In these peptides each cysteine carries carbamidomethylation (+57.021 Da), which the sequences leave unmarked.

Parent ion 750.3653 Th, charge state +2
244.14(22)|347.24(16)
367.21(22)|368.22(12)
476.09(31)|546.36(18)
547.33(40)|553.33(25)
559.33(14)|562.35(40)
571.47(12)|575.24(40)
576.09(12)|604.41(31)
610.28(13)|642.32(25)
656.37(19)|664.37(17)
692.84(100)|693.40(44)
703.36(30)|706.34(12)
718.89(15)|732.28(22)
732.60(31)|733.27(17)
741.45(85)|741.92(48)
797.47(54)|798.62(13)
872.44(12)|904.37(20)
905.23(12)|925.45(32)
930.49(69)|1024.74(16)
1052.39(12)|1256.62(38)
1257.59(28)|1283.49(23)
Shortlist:
1. CWEVQPTGQAVPK (0.90)
Modifications: only the fixed ones; Molecular formula: C66H102N18O20S; Calculated mass: 1498.7238 Da; Cleavages seen: 5 of 12; Species: Prymnesium parvum; Order not shown by the fragments: C1-W2, P6-V11, P12-K13
Identified fragments: {"244.14": "y2", "347.24": "b2", "476.09": "b3", "575.24": "b4", "576.09": "b4 M+1", "703.36": "b5", "741.45": "p-H2O²⁺", "797.47": "y8", "798.62": "y8 M+1", "925.45": "y9", "1024.74": "y10", "1256.62": "b11", "1257.59": "b11 M+1"}

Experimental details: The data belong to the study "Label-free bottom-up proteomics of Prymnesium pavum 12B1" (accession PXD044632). The sample comes from Prymnesium parvum. Recorded for this sample: strain: 12B1; material: lyophilized cell pellet; extract: tryptic peptides (urea/SDS lysate). The sample was digested using trypsin. Acquired on Orbitrap Fusion with CID. Expect fragment mass errors of up to 0.5 m/z.